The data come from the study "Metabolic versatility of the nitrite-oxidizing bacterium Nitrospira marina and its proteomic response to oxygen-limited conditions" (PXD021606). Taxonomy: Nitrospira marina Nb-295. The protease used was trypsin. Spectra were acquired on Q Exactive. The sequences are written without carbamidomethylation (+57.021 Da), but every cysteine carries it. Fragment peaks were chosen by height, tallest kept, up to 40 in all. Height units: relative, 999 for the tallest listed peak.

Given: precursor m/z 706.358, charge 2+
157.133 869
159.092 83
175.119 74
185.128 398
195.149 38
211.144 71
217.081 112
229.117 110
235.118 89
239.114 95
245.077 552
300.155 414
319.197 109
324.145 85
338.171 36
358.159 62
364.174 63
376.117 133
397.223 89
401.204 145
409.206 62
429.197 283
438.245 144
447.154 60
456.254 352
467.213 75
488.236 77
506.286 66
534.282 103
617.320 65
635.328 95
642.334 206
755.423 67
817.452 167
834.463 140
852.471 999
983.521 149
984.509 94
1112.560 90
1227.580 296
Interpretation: AIDEMPLWHTAK [0.99]
Calculated monoisotopic mass: 1410.6966 Da; Bond coverage: 8 of 11; Precursor neutral mass: 1410.701 Da
Peak identities: 157.13 (a2); 159.09 (Imm-W); 185.13 (b2); 211.14 (int. PL); 217.08 (int. DE-CO); 229.12 (int. ID); 239.11 (int. HT); 245.08 (int. DE); 300.16 (b3); 319.20 (y3); 324.15 (int. WH); 358.16 (int. IDE); 376.12 (int. DEM); 397.22 (int. PLW); 401.20 (a4); 429.20 (b4); 438.25 (y4-H2O); 456.25 (y4); 534.28 (int. PLWH); 635.33 (int. PLWHT); 642.33 (y5); 755.42 (y6); 834.46 (y7-H2O); 852.47 (y7); 983.52 (y8); 1112.56 (y9); 1227.58 (y10)